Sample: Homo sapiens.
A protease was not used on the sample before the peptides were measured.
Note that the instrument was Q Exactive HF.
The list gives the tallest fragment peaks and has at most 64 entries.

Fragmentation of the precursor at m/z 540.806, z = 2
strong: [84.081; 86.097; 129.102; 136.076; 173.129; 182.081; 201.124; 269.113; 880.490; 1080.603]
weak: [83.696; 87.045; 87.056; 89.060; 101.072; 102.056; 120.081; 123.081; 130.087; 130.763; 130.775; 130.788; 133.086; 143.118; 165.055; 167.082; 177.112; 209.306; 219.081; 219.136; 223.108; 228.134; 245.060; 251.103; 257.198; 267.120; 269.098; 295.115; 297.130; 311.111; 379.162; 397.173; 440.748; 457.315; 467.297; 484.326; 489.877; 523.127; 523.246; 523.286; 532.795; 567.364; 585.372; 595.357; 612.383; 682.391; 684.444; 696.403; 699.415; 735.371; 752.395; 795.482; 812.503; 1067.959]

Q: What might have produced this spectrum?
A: SLKKQVQSY (firm, 99%)

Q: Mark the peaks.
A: a2 (173.129), immonium K-NH3 (84.081), y1 (182.081), y2 (269.113), precursor (1080.603), y7 (880.490), immonium L/I (86.097), immonium Y (136.076), b2 (201.124), b7 (812.503), b6 (684.444), y6 (752.395), immonium Q (101.072), y3-H2O (379.162), b5 (585.372), int QV (228.134), y2-H2O (251.103), b7-NH3 (795.482), int KKQV (484.326), b4 (457.315), b5-H2O (567.364), y7²⁺ (440.748), y6-NH3 (735.371), y3 (397.173), int KK (257.198)

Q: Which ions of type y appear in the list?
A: y1, y2, y3, y6 and y7.

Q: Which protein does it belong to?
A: Kelch-like protein 6 (KLHL6, Q8WZ60), residues 188 to 196.

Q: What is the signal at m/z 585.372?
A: The signal at m/z 585.372 is annotated b5: the first 5 residues (SLKKQ), charge 1+.